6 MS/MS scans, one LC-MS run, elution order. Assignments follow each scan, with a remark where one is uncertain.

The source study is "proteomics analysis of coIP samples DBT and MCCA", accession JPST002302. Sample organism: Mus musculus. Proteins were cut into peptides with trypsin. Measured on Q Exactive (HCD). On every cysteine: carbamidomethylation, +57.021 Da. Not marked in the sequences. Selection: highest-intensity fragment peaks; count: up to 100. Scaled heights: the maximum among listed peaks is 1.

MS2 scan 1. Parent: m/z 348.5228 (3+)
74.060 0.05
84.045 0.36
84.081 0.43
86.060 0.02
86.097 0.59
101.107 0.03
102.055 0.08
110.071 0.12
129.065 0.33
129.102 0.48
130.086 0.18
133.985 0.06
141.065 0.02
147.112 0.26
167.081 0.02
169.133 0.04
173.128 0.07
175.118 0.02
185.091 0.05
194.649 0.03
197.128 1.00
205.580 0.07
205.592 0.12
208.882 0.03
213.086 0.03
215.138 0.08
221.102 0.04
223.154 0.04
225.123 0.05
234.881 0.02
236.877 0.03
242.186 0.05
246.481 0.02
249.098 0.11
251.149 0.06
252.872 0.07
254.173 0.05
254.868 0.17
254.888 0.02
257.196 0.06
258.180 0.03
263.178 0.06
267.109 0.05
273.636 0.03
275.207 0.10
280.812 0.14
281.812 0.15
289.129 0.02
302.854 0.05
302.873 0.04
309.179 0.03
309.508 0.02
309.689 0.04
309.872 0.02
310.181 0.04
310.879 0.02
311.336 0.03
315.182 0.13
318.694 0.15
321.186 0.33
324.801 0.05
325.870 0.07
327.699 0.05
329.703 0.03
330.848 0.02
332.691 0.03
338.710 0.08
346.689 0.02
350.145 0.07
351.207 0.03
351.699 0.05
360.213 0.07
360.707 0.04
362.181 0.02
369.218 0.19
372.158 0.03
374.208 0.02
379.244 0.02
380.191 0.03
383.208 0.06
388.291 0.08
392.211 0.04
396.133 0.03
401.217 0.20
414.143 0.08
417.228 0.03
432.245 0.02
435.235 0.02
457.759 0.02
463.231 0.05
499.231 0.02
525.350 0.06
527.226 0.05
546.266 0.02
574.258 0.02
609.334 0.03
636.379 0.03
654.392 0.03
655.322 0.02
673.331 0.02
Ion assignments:
ion	m/z
y1	147.112
y1++	74.060
y2	275.207
y3	388.291
y3++	194.649
y4	525.350
y4++	263.178
y5	654.392
y5++	327.699
y6++	401.217
y7++	457.759
y1-H2O	129.102
y1-NH3	130.086
y2-H2O	257.196
y2-NH3	258.180
y5-H2O	636.379
y5-H2O++	318.694
y6-CH4SO++	369.218
y6-H2O++	392.211
b2-H2O	225.123
b3-H2O	372.158
a1	102.055
a2	215.138
int(EHI-H2O)	362.181
int(HIK)	379.244
int(EHI)	380.191
int(M[+15.9949]EH-H2O)	396.133
int(M[+15.9949]EH)	414.143
int(IM[+15.9949]EH)	527.226
imm E-H2O	84.045
imm K-NH3	84.081
imm L/I	86.097
imm K	101.107
imm H	110.071
Sequences that fit: {"EIM[+15.9949]EHIKK": "99%"}
PTMs: oxidation on M3 | Calculated mass: 1042.5481 Da | Backbone bonds with an ion: 7 of 7 | Observed mass: 1042.547 Da | Residues the ladder does not order: none

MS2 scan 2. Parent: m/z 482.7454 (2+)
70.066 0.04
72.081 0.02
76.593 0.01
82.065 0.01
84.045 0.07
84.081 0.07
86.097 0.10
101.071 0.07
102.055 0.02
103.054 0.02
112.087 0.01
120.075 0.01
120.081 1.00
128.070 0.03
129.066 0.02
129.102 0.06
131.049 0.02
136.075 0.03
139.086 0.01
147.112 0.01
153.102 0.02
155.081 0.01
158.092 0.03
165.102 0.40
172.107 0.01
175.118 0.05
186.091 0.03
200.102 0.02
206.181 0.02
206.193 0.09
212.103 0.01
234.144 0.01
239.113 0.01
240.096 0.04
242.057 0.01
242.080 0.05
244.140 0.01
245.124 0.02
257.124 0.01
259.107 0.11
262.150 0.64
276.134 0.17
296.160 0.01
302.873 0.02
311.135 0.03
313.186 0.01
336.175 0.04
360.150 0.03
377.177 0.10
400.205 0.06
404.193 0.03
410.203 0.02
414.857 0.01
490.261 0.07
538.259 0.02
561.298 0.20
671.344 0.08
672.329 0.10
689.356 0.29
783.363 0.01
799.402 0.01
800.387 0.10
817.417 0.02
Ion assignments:
ion	m/z
y1	175.118
y4	561.298
y5	689.356
y7	817.417
b3	276.134
b4	404.193
y1-NH3	158.092
y5-H2O	671.344
y5-NH3	672.329
y5-H2O++	336.175
y7-H2O	799.402
y7-NH3	800.387
y7-H2O++	400.205
int(GA)	129.066
int(AQ-CO)	172.107
int(AQ)	200.102
int(GAQ)	257.124
imm E-H2O	84.045
imm K-NH3	84.081
imm Q	101.071
imm E	102.055
imm R-NH3	112.087
imm F	120.081
Sequences that fit: {"FGAQEEKR": "50%"}
Observed mass: 963.476 Da

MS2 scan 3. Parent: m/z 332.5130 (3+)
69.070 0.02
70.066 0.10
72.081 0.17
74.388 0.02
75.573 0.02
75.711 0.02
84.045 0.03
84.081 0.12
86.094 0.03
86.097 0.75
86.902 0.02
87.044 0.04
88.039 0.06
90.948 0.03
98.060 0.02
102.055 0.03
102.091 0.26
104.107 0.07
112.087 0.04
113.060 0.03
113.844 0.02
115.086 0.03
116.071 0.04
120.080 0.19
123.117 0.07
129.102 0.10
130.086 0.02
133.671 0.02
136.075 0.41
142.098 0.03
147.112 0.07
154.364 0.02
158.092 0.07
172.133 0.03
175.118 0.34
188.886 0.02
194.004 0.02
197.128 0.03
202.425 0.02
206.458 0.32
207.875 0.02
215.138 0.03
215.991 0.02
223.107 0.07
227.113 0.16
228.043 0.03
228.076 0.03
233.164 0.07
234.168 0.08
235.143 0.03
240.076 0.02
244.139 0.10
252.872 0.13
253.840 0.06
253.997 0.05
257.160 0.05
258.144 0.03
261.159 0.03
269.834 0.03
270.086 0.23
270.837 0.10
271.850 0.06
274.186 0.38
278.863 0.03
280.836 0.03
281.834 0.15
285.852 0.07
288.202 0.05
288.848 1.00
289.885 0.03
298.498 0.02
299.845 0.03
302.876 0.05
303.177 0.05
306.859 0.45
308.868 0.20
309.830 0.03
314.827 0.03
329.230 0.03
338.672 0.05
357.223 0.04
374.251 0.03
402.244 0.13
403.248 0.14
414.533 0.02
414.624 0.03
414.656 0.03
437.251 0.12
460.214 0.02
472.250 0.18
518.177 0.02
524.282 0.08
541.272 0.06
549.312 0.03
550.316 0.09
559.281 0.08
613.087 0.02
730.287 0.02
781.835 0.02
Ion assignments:
ion	m/z
y1	175.118
y2	274.186
y3	437.251
y4	524.282
b2	244.139
b3	357.223
b4	472.250
b5	559.281
y1-NH3	158.092
y2-NH3	257.160
b2-NH3	227.113
b5-H2O	541.272
a3	329.230
imm V	72.081
imm L/I	86.097
imm D	88.039
imm R-NH3	112.087
imm Y	136.075
Sequences that fit: {"SRLDSYVR": "99%"}
PTMs: none | Calculated mass: 994.5196 Da | Backbone bonds with an ion: 6 of 7 | Observed mass: 994.517 Da | Residues the ladder does not order: S1-R2

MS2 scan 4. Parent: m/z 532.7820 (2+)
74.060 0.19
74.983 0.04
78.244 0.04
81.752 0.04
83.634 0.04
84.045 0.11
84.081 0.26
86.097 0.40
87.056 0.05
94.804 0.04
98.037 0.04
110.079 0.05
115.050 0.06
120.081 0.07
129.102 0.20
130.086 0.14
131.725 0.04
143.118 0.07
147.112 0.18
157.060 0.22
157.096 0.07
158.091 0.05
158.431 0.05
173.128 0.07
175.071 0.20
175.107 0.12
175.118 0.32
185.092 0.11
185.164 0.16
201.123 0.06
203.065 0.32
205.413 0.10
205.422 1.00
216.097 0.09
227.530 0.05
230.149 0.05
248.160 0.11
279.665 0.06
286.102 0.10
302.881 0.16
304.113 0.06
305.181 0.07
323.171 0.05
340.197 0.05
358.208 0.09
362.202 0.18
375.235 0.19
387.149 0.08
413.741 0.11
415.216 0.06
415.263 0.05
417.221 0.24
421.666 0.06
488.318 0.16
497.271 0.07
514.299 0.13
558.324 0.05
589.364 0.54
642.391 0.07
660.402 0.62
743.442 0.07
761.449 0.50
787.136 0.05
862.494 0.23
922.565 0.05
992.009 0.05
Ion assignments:
ion	m/z
y1	147.112
y2	248.160
y3	305.181
y4	362.202
y7	660.402
y8	761.449
y9	862.494
b2	203.065
b3	304.113
y1-H2O	129.102
y1-NH3	130.086
y2-H2O	230.149
y7-H2O	642.391
y8-H2O	743.442
b3-H2O	286.102
b4-H2O	387.149
a2	175.071
int(GGT)	216.097
imm T	74.060
imm K-NH3	84.081
imm L/I	86.097
Sequences that fit: {"DSTTLGKGGTK": "99%"}
PTMs: none | Calculated mass: 1063.5510 Da | Backbone bonds with an ion: 7 of 10 | Observed mass: 1063.549 Da | Residues the ladder does not order: D1-S2, L5-K7

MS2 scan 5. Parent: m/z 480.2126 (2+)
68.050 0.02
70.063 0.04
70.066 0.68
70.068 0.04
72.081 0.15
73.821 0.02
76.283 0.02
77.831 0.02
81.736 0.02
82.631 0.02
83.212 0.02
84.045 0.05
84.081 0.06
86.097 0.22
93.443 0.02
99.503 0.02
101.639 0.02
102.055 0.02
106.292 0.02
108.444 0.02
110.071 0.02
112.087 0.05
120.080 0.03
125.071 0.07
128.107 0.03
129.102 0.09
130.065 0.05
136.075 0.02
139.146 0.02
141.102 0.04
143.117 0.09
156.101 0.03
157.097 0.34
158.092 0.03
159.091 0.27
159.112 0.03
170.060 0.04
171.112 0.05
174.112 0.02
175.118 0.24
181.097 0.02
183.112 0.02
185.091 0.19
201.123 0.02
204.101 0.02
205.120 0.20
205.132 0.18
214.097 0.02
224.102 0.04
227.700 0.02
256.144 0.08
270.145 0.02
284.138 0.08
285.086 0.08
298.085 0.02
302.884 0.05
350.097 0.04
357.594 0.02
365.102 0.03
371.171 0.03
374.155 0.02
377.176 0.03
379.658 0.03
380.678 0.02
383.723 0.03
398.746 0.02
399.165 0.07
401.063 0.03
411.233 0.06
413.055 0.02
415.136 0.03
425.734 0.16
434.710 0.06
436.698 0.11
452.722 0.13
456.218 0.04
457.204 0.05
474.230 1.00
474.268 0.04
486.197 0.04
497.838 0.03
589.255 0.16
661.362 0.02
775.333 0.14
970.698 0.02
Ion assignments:
ion	m/z
y1	175.118
y3	377.176
y4	474.230
y5	589.255
y6	775.333
y7++	436.698
b2	185.091
b3	371.171
b4	486.197
y1-NH3	158.092
y4-H2O	456.218
y4-NH3	457.204
y6-NH3++	379.658
a2	157.097
int(PW-CO)	256.144
int(PW)	284.138
int(PWD)	399.165
imm P	70.066
imm R-NH3	112.087
imm W	159.091
Sequences that fit: {"SPWDPSDR": "99%"}
PTMs: none | Calculated mass: 958.4145 Da | Backbone bonds with an ion: 6 of 7 | Observed mass: 958.411 Da | Residues the ladder does not order: S6-D7

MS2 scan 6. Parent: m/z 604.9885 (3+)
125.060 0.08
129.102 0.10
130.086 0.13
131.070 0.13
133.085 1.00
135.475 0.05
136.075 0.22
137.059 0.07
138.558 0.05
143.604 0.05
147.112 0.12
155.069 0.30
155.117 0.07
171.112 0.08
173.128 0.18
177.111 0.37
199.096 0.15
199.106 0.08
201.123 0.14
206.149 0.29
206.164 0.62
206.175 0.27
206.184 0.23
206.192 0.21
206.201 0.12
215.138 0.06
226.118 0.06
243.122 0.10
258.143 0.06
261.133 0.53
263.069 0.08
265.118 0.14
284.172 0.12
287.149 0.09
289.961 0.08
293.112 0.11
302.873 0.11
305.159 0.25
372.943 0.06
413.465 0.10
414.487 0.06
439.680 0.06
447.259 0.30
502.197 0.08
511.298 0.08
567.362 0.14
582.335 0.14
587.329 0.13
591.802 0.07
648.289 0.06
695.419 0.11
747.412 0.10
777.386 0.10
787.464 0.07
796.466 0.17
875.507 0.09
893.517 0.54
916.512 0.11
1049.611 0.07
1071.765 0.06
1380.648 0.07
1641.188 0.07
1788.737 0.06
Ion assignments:
ion	m/z
y1	147.112
y2	284.172
y4	511.298
y5	582.335
y6	695.419
y7	796.466
y8	893.517
y8++	447.259
y10	1049.611
b2	201.123
y1-H2O	129.102
y1-NH3	130.086
y8-H2O	875.507
a2	173.128
int(TGV)	258.143
Sequences that fit: {"LSTVDM[+15.9949]TGVPTLANLHK": "99%"}
PTMs: oxidation on M6 | Calculated mass: 1811.9451 Da | Backbone bonds with an ion: 9 of 16 | Observed mass: 1811.944 Da | Residues the ladder does not order: L1-S2, T3-T7, G8-V9, N14-L15